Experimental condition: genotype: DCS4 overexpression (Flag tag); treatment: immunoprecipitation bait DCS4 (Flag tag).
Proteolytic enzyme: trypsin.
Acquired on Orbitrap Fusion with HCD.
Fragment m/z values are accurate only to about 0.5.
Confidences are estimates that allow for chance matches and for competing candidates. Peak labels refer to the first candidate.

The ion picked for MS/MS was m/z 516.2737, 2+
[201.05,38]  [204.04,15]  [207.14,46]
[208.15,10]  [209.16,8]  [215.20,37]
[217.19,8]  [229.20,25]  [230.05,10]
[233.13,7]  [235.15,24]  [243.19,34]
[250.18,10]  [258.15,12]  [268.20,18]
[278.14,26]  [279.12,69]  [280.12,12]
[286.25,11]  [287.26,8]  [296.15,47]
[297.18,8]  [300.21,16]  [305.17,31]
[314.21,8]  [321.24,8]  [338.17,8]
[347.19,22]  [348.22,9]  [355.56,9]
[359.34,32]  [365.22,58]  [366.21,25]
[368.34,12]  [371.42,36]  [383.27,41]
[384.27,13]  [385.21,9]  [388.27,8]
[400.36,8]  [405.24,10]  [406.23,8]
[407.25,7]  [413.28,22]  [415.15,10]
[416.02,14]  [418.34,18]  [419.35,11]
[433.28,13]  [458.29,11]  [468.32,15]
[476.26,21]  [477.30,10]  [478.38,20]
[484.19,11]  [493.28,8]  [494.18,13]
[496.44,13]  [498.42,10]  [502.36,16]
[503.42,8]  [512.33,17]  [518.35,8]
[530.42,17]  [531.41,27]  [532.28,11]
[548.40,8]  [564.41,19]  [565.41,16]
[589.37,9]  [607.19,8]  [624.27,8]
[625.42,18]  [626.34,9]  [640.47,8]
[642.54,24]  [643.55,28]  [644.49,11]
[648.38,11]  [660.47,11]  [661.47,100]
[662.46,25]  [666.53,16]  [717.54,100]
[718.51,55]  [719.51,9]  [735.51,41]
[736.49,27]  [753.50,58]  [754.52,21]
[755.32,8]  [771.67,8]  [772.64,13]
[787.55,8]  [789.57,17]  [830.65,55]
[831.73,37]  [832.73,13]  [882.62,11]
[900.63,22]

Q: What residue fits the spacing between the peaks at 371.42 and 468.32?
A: Between the peaks lies a gap of 96.90, matching proline (P), for which the residue mass is 97.05.

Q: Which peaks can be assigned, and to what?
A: {"a2+": 215.20, "b2+": 243.19, "y2+": 279.12, "b3+": 371.42, "b4+": 468.32, "y5+": 564.41, "b6-H2O+": 648.38, "y6+": 661.47, "y6+ isotope": 662.46, "b6+": 666.53, "b7+": 753.50, "b7+ isotope": 754.52, "y7+": 789.57}

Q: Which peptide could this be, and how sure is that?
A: IEQPPTSFL (confident)